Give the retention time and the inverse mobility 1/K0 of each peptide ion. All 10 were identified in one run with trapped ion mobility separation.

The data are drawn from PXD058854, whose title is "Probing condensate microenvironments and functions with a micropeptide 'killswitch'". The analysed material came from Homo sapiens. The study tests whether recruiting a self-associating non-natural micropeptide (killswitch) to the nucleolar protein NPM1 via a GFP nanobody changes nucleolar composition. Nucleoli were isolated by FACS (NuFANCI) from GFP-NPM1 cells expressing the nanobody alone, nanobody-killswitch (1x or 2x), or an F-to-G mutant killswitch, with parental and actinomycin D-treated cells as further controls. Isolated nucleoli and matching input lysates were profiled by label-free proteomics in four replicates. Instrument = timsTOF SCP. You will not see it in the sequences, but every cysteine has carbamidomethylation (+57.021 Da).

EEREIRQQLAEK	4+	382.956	13.5	0.729
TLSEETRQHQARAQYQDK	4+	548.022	11.5	0.852
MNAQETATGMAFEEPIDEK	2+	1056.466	36.2	1.190
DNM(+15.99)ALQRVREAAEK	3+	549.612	21.8	0.797
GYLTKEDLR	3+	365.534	19.2	0.700
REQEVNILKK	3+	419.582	15.8	0.712
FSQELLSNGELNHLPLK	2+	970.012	42.5	1.232
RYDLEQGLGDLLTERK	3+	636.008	42.6	0.924
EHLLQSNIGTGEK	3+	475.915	20.8	0.747
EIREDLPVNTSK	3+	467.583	22.2	0.734